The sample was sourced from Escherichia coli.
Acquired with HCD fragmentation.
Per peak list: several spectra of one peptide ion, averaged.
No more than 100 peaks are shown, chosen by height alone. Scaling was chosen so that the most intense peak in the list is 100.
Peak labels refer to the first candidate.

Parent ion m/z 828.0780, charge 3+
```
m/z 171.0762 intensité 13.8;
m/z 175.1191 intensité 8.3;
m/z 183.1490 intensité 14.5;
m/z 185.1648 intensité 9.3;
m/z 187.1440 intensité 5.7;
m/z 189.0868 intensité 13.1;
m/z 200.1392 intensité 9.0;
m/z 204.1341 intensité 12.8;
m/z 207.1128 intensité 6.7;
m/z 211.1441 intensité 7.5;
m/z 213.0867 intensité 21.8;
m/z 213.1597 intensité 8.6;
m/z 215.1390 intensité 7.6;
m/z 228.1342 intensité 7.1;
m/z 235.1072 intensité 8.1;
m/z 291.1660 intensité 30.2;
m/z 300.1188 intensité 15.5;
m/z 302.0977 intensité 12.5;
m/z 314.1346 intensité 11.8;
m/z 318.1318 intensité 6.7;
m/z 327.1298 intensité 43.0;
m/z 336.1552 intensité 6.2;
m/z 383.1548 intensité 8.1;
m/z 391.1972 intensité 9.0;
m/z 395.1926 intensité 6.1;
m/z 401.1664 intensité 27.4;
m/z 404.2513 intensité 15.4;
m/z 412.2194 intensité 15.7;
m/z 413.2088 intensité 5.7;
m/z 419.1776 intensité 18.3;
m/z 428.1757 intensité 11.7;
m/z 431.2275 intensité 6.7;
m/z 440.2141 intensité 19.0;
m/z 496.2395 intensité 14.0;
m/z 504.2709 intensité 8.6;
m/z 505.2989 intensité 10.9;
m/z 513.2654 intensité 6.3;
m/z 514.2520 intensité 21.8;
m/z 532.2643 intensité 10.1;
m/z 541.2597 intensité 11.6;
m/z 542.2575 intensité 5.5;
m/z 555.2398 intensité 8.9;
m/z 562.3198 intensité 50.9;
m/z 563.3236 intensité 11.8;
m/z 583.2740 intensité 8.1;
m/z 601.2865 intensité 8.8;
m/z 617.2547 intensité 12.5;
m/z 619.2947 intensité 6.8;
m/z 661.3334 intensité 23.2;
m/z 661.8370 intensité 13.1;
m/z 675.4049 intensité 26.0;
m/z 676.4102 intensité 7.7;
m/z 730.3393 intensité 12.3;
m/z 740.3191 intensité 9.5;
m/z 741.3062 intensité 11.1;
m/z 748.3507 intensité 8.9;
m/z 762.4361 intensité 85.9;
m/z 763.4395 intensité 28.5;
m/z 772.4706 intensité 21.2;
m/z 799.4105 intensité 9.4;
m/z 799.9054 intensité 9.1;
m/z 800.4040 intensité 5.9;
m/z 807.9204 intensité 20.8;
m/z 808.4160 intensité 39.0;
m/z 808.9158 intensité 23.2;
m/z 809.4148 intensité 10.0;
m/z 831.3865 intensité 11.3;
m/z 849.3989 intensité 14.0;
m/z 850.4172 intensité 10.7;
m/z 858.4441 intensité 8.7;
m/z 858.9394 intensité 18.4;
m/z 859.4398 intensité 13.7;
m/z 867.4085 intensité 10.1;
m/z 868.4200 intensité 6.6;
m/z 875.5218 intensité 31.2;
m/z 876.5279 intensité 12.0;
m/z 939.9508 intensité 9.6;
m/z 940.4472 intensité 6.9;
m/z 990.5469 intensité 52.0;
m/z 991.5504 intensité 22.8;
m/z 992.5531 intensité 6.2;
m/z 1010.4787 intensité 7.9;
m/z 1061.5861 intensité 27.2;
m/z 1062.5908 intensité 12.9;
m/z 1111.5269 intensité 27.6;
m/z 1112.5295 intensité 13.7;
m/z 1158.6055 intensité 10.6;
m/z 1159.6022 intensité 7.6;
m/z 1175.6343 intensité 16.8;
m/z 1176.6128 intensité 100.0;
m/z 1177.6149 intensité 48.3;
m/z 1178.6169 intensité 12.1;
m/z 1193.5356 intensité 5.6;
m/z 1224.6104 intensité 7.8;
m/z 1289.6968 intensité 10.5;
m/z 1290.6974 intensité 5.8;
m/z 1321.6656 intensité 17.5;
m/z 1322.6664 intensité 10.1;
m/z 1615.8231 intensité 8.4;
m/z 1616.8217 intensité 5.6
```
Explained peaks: b2-H2O 171.0762; int(TL-CO) 187.1440; b2 189.0868; int(NI-CO) 200.1392; y2 204.1341; int(SF-CO) 207.1128; int(PD) 213.0867; int(TL) 215.1390; int(NI) 228.1342; int(SF) 235.1072; y3 291.1660; b3-H2O 300.1188; int(N[+0.9840]AD) 302.0977; int(TPD) 314.1346; b3 318.1318; int(PDN) 327.1298; int(SFT) 336.1552; b4-H2O 401.1664; y4 404.2513; b4 419.1776; int(TPDN) 428.1757; int(PDNI) 440.2141; a5 504.2709; y5 505.2989; b5-H2O 514.2520; b5 532.2643; int(PDNIN[+0.9840]) 555.2398; y6 562.3198; y6 isotope 563.3236; b6-H2O 601.2865; b6 619.2947; y7 675.4049; y7 isotope 676.4102; b7-H2O 748.3507; y8 762.4361; y8 isotope 763.4395; y16-H2O²⁺ 799.4105; y16-H2O²⁺ isotope 799.9054; y16-H2O²⁺ 2nd isotope 800.4040; y16²⁺ 808.4160; y16²⁺ isotope 808.9158; y16²⁺ 2nd isotope 809.4148; b8-H2O 849.3989; y17-NH3²⁺ 850.4172; y17²⁺ 858.9394; y17²⁺ isotope 859.4398; b8 867.4085; b8 isotope 868.4200; y9 875.5218; y9 isotope 876.5279; y10 990.5469; y10 isotope 991.5504; y10 2nd isotope 992.5531; y11 1061.5861; y11 isotope 1062.5908; y12-H2O 1158.6055; y12-H2O isotope 1159.6022; y12 1176.6128; y12 isotope 1177.6149; y12 2nd isotope 1178.6169; b11 1193.5356; y13 1289.6968; y13 isotope 1290.6974; y16 1615.8231; y16 isotope 1616.8217
Candidate: STETLSFTPDNIN[+0.9840]ADISLGTLSGK [fairly confident]; else STETLSFTPDN[+0.9840]INADISLGTLSGK [doubtful]
Chemical formula: C106H172N26O42 | Calculated mass: 2481.2122 Da | Source protein: Protease 7 (ompT, P09169) | Residues: 21-44 | Stretches of unproven order: S1-T2, P9-N11, G23-K24